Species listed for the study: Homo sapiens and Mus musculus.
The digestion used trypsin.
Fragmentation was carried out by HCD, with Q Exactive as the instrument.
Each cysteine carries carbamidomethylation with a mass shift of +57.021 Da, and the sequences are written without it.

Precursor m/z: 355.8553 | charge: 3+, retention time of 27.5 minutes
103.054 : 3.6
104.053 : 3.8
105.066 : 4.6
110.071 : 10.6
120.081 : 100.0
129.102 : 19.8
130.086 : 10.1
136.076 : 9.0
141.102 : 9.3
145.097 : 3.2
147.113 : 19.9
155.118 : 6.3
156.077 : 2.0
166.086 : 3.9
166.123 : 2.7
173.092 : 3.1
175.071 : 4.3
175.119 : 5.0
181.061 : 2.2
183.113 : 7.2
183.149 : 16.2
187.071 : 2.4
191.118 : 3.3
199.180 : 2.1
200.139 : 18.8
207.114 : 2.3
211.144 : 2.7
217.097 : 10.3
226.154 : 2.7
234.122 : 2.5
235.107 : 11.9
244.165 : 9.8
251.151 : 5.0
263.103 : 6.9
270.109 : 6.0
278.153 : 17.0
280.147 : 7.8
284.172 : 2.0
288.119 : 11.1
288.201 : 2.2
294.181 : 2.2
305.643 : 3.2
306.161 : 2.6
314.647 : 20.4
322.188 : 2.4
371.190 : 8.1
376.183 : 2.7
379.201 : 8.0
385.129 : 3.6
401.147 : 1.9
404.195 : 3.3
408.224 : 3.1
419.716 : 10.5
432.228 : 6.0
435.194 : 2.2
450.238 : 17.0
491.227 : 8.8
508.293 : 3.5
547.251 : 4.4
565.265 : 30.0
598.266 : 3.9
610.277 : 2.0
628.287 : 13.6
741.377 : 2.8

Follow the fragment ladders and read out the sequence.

Precursor m/z = 355.8553, charge = 3+, neutral mass = 1064.544 Da.

y ladder, read from the C-terminal end, beginning with water plus a proton (19.018):
y1 147.113: +128.095 = K
y2 244.165: +97.052 = P
y3 404.195: +160.030 = C(+57.02)
y4 491.227: +87.032 = S
y5 628.287: +137.060 = H
y6 741.377: +113.090 = L/I
MH+ - last y ion: 324.17 = a gap that this step does not resolve

What the steps support is (324.17 Da)LHSCPK; they leave the rest open. Each L may be isoleucine.

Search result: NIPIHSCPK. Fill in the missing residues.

NIP weighs 324.180, for the gap of 324.17.
Calculated mass 1064.544 Da; observed 1064.544 Da.

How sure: 99%
Ion assignments:
y5^2+: 314.647
y1: 147.113
y1-H2O: 129.102
a2: 200.139
y5: 628.287
imm(H): 110.071
y7^2+: 419.716
y1-NH3: 130.086
y2: 244.165
y4: 491.227
y6^2+: 371.190
y7^3+: 280.147
HSC internal: 385.129
y3: 404.195
y5-H2O^2+: 305.643
y6: 741.377
y2-H2O: 226.154
y5-H2O: 610.277